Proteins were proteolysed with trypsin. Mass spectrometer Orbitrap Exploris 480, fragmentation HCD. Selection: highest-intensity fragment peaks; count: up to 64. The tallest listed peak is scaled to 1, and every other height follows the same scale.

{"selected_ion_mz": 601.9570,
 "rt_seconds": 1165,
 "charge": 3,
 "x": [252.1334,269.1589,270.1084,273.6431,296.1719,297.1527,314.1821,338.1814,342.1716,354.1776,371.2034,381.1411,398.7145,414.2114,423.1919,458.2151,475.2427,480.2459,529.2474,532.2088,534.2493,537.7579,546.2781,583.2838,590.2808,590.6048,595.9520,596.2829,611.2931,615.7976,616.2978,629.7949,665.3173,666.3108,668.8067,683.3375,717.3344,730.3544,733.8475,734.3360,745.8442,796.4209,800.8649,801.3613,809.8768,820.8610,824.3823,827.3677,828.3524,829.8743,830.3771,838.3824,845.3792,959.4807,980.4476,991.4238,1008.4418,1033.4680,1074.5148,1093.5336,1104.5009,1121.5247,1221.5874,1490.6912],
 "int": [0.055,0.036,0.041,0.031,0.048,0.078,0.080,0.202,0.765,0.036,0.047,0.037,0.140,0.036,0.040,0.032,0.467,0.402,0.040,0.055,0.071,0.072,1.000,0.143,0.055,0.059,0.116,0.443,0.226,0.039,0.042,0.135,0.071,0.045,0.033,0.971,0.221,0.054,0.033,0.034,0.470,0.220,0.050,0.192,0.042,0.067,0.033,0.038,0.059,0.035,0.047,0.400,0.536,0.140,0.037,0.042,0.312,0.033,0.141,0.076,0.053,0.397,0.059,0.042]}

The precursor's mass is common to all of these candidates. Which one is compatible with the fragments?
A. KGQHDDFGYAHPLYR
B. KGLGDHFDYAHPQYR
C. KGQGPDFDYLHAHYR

C

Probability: 99%
Peaks accounted for:
| m/z | ion |
|---|---|
| 270.11 | int GPD |
| 273.64 | y4++ |
| 296.17 | b3-H2O |
| 297.15 | b3-NH3 |
| 314.18 | b3 |
| 338.18 | y2 |
| 342.17 | y5++ |
| 354.18 | b4-NH3 |
| 371.20 | b4 |
| 398.71 | y6++ |
| 414.21 | int YLH |
| 423.19 | b8++ |
| 458.22 | y3-NH3 |
| 475.24 | y3 |
| 480.25 | y7++ |
| 529.25 | y4-NH3 |
| 537.76 | y8++ |
| 546.28 | y4 |
| 583.28 | b6 |
| 595.95 | p-H2O+++ |
| 596.28 | p-NH3+++ |
| 611.29 | y9++ |
| 629.79 | b11++ |
| 665.32 | b12++ |
| 666.31 | y5-NH3 |
| 668.81 | y10++ |
| 683.34 | y5 |
| 717.33 | y11++ |
| 730.35 | b7 |
| 733.85 | b13++ |
| 745.84 | y12++ |
| 796.42 | y6 |
| 800.86 | y13-H2O++ |
| 801.36 | y13-NH3++ |
| 809.88 | y13++ |
| 827.37 | b8-H2O |
| 828.35 | b8-NH3 |
| 829.87 | y14-NH3++ |
| 830.38 | y14-NH3++ 13C |
| 838.38 | y14++ |
| 845.38 | b8 |
| 959.48 | y7 |
| 980.45 | a9 |
| 991.42 | b9-NH3 |
| 1008.44 | b9 |
| 1074.51 | y8 |
| 1093.53 | a10 |
| 1104.50 | b10-NH3 |
| 1121.52 | b10 |
| 1221.59 | y9 |
| 1490.69 | y12 |